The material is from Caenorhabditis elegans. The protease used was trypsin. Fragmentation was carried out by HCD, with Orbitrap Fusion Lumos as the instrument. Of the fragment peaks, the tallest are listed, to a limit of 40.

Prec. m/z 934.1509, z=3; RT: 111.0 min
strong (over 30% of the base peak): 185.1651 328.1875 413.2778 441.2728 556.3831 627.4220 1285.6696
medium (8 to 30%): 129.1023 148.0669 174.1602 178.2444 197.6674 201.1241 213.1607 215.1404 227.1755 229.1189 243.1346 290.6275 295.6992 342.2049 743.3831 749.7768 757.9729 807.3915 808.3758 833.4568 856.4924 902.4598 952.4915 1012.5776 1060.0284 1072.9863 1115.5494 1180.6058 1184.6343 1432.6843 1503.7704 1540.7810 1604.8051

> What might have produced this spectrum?
IVDILQSQGEITAM(ox)TGDGVNDAPALKK [high, 99%]

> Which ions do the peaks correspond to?
* 129.1023 = y_1-H2O
* 185.1651 = a_2
* 201.1241 = internal DI-CO
* 213.1607 = b_2
* 215.1404 = internal IT
* 227.1755 = internal IL
* 229.1189 = internal DI
* 243.1346 = internal EI
* 328.1875 = b_3
* 342.2049 = internal DIL
* 413.2778 = a_4
* 441.2728 = b_4
* 556.3831 = y_5
* 627.4220 = y_6
* 743.3831 = y_15-H2O²⁺
* 856.4924 = y_8
* 952.4915 = y_19²⁺
* 1012.5776 = y_10
* 1060.0284 = y_21²⁺
* 1115.5494 = y_22-NH3²⁺
* 1180.6058 = y_23²⁺
* 1184.6343 = y_12
* 1285.6696 = y_13
* 1503.7704 = y_15
* 1604.8051 = y_16

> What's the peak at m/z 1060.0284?
The peak at m/z 1060.0284 is y_21²⁺: the last 21 residues (SQGEITAMTGDGVNDAPALKK), charge 2+.

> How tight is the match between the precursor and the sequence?
The calculated value is m/z 934.1514, and the resulting error is -0.6 ppm.